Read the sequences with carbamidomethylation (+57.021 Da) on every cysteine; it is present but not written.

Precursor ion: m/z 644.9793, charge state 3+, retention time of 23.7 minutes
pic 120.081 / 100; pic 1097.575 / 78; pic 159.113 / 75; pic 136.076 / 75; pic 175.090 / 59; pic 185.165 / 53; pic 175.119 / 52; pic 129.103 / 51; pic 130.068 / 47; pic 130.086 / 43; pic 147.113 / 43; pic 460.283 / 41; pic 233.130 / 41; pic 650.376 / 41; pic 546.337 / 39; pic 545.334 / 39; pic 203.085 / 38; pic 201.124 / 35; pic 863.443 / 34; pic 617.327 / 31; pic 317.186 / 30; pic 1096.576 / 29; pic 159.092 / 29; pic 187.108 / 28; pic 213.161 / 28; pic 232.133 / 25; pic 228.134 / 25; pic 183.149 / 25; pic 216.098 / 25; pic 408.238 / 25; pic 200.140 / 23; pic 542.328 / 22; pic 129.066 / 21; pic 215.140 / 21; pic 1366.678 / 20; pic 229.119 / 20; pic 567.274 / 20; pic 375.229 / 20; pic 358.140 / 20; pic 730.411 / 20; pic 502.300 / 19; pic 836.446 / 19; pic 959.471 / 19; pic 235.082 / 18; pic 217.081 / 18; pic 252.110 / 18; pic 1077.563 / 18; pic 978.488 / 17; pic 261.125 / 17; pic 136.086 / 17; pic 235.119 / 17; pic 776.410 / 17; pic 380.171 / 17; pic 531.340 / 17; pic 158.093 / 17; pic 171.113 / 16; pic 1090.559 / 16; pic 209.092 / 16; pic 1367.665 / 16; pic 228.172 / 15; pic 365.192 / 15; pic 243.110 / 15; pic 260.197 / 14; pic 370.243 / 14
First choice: MALNHPYFNDLDNQIK - very high, 99%
Mods: none
Theoretical neutral mass: 1931.9200 Da
Precursor mass error: -2.0 ppm
Share of listed intensity explained: 31%
Cleavages seen: 7 of 15
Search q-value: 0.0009
Source protein: Cyclin-dependent kinase 1 (CDK1, P06493)
Protein positions: 280-295
Order not shown by the fragments: M1-A2, L3-H5, P6-D10, N13-Q14
Ions assigned:
147.113  y1
260.197  y2
502.300  y4
617.327  y5
730.411  y6
1366.678  y11
203.085  b2
567.274  b5
129.103  y1-H2O
130.086  y1-NH3
370.243  y3-H2O
175.090  a2
358.140  int DNQ
365.192  int LNH
120.081  immonium F
136.076  immonium Y

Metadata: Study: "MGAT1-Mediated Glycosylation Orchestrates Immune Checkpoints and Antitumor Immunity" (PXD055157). Source organism: Homo sapiens. Recorded for this sample: strain: MDA-MB-468; material: cell lysate; extract: anti-Flag immunopurification, on-bead digest. Peptides were generated by digestion with trypsin. Instrument and fragmentation method: Q Exactive Plus, HCD.